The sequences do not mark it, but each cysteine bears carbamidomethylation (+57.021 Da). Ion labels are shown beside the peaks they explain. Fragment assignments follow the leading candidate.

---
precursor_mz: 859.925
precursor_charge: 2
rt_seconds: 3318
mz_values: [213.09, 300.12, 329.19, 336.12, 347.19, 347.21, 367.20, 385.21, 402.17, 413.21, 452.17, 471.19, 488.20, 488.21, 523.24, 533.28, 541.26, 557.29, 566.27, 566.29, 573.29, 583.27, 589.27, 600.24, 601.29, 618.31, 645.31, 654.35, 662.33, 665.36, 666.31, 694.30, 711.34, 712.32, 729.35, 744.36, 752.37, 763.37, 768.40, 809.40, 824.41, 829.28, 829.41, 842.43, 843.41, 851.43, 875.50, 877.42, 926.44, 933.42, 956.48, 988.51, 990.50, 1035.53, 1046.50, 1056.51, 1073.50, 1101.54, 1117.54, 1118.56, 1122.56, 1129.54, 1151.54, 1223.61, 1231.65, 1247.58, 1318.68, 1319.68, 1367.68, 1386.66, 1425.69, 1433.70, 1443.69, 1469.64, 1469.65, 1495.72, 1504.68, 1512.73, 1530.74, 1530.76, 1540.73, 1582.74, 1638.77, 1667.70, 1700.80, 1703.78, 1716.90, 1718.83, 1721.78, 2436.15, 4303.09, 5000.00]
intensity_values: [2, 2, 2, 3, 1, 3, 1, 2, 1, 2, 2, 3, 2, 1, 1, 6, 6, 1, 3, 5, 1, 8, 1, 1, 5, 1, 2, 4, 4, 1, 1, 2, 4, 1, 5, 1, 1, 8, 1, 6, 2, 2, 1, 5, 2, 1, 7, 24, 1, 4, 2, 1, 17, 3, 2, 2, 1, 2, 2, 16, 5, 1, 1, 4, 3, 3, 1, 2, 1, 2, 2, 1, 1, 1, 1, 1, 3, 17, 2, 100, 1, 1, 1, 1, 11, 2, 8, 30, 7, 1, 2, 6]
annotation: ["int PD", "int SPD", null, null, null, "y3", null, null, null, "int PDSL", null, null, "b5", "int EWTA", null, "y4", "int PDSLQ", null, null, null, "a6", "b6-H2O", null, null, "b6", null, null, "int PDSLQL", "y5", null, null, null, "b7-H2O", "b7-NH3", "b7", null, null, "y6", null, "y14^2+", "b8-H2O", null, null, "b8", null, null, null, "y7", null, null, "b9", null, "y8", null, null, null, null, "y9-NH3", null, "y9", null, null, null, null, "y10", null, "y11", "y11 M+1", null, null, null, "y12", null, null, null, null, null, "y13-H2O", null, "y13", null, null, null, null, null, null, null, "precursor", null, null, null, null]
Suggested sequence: TSPDSLQLNTEWTAR
Match confidence: 0.99
Modified residues: none
Chemical formula: C73H115N21O27
Intensity explained: 68%
Bond coverage: 12 of 14
Observed mass: 1717.835 Da

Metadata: This sample is of Adineta vaga origin. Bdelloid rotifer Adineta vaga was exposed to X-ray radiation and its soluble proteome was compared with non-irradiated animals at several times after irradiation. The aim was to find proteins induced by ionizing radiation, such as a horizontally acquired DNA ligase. Proteolytic enzyme: trypsin. MS used: timsTOF Pro.